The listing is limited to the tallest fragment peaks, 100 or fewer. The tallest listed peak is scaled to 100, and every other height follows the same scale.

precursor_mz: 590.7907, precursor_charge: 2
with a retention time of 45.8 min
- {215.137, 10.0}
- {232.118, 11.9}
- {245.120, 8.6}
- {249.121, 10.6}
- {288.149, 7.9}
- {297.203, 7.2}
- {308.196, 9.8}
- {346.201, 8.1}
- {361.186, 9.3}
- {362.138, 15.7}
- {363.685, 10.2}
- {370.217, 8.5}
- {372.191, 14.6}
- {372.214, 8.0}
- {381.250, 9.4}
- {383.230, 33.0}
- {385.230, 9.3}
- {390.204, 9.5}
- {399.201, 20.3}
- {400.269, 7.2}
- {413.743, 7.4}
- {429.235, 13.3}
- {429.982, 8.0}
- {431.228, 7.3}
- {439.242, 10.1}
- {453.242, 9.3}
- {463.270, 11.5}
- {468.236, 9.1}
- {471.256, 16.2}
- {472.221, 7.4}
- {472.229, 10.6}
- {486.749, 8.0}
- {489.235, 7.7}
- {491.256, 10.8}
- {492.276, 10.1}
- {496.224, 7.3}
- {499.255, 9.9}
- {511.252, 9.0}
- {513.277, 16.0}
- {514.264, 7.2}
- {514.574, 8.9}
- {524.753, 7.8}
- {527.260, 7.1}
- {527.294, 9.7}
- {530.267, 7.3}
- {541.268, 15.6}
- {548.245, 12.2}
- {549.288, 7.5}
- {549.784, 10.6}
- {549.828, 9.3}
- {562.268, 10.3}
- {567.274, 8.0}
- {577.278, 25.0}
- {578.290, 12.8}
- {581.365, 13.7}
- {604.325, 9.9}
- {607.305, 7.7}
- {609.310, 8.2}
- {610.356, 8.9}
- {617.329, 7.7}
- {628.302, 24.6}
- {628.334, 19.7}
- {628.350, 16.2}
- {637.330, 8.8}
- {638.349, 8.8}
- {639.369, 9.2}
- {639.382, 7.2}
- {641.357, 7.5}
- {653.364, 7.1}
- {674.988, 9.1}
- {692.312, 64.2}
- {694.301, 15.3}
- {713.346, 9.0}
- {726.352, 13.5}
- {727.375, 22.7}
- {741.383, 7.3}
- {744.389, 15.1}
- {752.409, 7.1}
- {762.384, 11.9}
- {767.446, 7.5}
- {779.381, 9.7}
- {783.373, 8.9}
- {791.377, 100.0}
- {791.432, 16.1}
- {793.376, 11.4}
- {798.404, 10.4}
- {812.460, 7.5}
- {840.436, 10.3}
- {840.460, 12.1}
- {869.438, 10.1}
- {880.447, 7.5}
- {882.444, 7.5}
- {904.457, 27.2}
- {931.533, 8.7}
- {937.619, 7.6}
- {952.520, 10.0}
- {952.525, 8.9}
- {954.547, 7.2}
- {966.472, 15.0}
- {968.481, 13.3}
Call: EFIVDM[Oxidation]WPK (0.98)
Modifications: oxidation on M6
Formula: C56H81N11O15S
Calculated mass: 1179.5634 Da
Intensity explained: 26%
Backbone bonds with an ion: 4 of 8
Protein match: Lipoprotein (E1J06_13170, A0AAX2R576)
Location: 447-455
Species: Phocaeicola dorei
Neutral mass: 1179.567 Da
Residues the ladder does not order: E1-F2, M6-K9
Ions assigned: 249.12 a2; 362.14 int. VDM[Oxidation]; 372.19 b3-H2O; 390.20 b3; 471.26 b4-H2O; 577.28 y4; 692.31 y5; 727.38 y6-CH4SO; 791.38 y6; 840.46 y7-CH4SO; 904.46 y7

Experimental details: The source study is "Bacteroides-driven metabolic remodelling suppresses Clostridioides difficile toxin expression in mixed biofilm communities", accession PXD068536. The sample analysed here came from Phocaeicola dorei CL02T00C15. Sample conditions: strain: CL02T00C15; medium: SAB+ broth. Proteins were digested with trypsin. MS instrument: timsTOF Pro.